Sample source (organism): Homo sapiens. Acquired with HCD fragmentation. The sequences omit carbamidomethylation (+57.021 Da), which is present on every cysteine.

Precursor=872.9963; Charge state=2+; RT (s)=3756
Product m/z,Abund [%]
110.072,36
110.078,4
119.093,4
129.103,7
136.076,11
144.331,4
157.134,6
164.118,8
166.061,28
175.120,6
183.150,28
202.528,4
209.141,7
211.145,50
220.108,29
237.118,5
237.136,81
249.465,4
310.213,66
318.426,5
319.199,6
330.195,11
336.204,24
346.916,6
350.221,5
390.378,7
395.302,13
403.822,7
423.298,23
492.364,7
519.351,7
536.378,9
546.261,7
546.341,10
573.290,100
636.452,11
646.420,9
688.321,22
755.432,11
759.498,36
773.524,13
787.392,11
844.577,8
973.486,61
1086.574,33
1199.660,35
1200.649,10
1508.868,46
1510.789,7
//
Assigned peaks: 110.072 = imm H, 175.120 = y1, 183.150 = int(PL-CO), 209.141 = a2, 211.145 = int(PL), 237.136 = b2, 310.213 = int(PLV), 423.298 = int(PLVL), 546.341 = b5, 573.290 = y4, 688.321 = y5, 787.392 = y6, 973.486 = y8, 1086.574 = y9, 1199.660 = y10, 1508.868 = y13
Rank 1: VHPLVLLSVVDHFNR (99%)
PTMs: none; Monoisotopic mass: 1743.9784 Da; Intensity explained: 65%; Bonds covered: 8 of 14; Source protein: 26S proteasome non-ATPase regulatory subunit 7 (PSMD7, P51665); Protein's organism: Homo sapiens; Order not fixed by the main ion series: V1-H2, P3-V5, S8-V9, H12-N14